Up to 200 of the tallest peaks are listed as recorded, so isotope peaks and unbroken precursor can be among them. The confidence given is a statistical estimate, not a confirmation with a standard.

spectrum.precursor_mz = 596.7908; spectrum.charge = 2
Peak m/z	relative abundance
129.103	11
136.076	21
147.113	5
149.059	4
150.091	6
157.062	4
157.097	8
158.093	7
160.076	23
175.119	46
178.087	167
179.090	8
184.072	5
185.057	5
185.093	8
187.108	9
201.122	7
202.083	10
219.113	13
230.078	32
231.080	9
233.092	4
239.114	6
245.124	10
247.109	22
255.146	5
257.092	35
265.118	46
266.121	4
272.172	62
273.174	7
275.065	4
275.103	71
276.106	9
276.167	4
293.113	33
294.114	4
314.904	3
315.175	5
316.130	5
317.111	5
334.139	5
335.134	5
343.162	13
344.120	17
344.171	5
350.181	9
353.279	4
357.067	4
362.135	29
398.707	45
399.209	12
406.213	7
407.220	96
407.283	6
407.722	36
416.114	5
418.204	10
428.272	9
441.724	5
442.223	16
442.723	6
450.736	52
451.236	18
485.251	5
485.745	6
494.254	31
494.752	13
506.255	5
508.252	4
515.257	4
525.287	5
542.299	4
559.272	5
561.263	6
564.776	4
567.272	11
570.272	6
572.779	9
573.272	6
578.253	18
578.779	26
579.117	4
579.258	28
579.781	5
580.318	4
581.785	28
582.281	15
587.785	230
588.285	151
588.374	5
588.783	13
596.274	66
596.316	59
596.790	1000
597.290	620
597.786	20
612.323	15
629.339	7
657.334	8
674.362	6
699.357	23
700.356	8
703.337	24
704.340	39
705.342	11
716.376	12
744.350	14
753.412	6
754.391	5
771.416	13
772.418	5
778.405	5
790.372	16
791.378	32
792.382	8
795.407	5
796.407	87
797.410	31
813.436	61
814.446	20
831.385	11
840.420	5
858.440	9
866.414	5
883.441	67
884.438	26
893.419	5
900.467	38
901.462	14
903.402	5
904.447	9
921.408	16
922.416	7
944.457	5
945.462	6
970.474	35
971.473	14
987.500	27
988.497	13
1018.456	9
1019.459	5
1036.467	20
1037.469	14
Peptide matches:
  [Acetyl]-YSSPSSNRPR | probable
Modified residues: acetylation on the N-terminus; Molecular formula: C49H77N17O18; Theoretical neutral mass: 1191.5632 Da; Matched intensity: 79%; Bonds covered: 8 of 9; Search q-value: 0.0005
Peak assignments:
- y1 +R, 175.119
- y2 +P, 272.172
- y3 +R, 428.272
- y5 +SN, 629.339
- y5^2, 315.175
- y6 +S, 716.376
- y7 +P, 813.436
- y7^2, 407.220
- y8 +S, 900.467
- y8^2, 450.736
- y9 +S, 987.500
- y9^2, 494.254
- b2 +[Acetyl]-YS, 293.113
- b8, 921.408
- b9 +P, 1018.456
- y1-NH3, 158.093
- y2-NH3, 255.146
- y4-NH3, 525.287
- y5-NH3, 612.323
- y6-NH3, 699.357
- y6-NH3^2, 350.181
- y7-H2O, 795.407
- y7-NH3, 796.407
- y7-NH3^2, 398.707
- y8-NH3, 883.441
- y8-H2O^2, 441.724
- y8-NH3^2, 442.223
- y9-NH3, 970.474
- y9-H2O^2, 485.251
- y9-NH3^2, 485.745
- b2-H2O, 275.103
- b3-H2O, 362.135
- b8-H2O, 903.402
- a1, 178.087
- a2, 265.118
- precursor-H2O^2, 587.785
- precursor^2, 596.790
- int(SP-CO), 157.097
- int(SN-H2O), 184.072
- int(SP), 185.093
- int(SN), 202.083
- imm(Y), 136.076
- a1 iso1, 179.090
- a2 iso1, 266.121
- y2 iso1, 273.174
- b2-H2O iso1, 276.106
- b2 iso1, 294.114
- y7-NH3^2 iso1, 399.209
- y7^2 iso1, 407.722
- y8-NH3^2 iso1, 442.723
- y8^2 iso1, 451.236
- y9^2 iso1, 494.752
- precursor-H2O^2 iso1, 588.285
- precursor-H2O^2 iso2, 588.783
- precursor^2 iso1, 597.290
- y6-NH3 iso1, 700.356
- y7-NH3 iso1, 797.410
- y7 iso1, 814.446
- y8-NH3 iso1, 884.438
- b8 iso1, 922.416
- y9-NH3 iso1, 971.473
- y9 iso1, 988.497
- b9 iso1, 1019.459

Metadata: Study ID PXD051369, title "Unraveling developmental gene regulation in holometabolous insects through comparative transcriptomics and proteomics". organism=Bombyx mori. Sample conditions: material: whole animal; time: egg, freshly laid (white); stage: egg. Proteins were digested with trypsin. The instrument was Orbitrap Exploris 480, and the fragmentation method was HCD.